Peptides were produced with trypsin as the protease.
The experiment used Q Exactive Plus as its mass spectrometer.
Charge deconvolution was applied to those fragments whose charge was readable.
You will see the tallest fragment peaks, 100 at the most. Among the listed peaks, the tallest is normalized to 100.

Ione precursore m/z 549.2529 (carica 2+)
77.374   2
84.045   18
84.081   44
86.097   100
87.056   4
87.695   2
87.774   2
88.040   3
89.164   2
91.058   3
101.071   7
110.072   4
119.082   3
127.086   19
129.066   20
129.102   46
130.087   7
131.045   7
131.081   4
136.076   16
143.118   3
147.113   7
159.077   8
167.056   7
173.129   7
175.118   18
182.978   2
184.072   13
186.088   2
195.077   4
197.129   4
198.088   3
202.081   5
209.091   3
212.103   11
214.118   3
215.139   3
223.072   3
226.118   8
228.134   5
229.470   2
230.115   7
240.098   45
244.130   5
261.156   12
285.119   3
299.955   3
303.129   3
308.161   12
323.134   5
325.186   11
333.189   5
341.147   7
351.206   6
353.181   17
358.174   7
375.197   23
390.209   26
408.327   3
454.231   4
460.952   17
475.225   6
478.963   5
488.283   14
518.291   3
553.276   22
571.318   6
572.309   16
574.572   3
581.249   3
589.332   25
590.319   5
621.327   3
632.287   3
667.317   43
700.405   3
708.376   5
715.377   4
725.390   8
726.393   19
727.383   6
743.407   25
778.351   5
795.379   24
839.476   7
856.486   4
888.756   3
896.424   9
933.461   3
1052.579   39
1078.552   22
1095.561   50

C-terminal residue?
Arginine, written R.

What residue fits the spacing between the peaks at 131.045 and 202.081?
A difference of 71.036 is observed; it matches alanine (A), residue mass 71.037.

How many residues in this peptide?
The peptide has 10 residues.

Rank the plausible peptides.
(+43.01)-SATQNYGTGR
P(correct): 0.90

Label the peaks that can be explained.
imm Q-NH3 at 84.045, imm N at 87.056, imm Q at 101.071, b1 at 131.045, imm Y at 136.076, y1 at 175.118, b2-H2O at 184.072, b2 at 202.081, b3-H2O at 285.119, b3 at 303.129, y3 at 333.189, y4 at 390.209, y9-H2O²⁺ at 475.225, y5 at 553.276, y6 at 667.317, y7-NH3 at 778.351, y7 at 795.379, y8 at 896.424